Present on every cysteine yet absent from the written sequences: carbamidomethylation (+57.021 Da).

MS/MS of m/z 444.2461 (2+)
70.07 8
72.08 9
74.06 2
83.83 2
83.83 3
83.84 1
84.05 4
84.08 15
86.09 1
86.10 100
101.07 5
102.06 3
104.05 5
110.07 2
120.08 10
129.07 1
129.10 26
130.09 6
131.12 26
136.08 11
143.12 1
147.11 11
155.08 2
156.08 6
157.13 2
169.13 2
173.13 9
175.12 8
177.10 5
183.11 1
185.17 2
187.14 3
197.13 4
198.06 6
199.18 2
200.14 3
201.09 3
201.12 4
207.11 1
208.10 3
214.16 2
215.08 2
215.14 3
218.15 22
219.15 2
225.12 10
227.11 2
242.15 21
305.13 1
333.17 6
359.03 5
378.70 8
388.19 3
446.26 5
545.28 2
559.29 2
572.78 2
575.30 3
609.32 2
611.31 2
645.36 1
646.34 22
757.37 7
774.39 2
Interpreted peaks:
y1	147.11
y2	218.15
y3	333.17
y4	446.26
y5	575.30
y6	646.34
b2	242.15
y1-18	129.10
y1-17	130.09
y2-18	200.14
y2-17	201.12
y7-17	757.37
y7-18(2+)	378.70
b2-17	225.12
a2	214.16
AE internal	201.09
imm(E-18)	84.05
imm(K-17)	84.08
imm(L/I)	86.10
imm(Q)	101.07
imm(E)	102.06
What it could be: {"LQAELDAK": "high, 99%"}
Formula: C38H66N10O14; Calculated monoisotopic mass: 886.4760 Da; Precursor error: +1.9 ppm; Protein: Nuclear migration protein nudC (PSYICH_LOCUS6751, A0A9P0CSQ3); Protein positions: 114-121; Species: Psylliodes chrysocephalus; Neutral mass: 886.478 Da

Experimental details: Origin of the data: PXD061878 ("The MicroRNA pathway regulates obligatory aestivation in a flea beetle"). In terms of species, the sample is from Psylliodes chrysocephalus. The sample: material: whole body, adult females (pool of 4). Proteins were cut into peptides with trypsin. Fragment spectra were generated by HCD and measured on Q Exactive.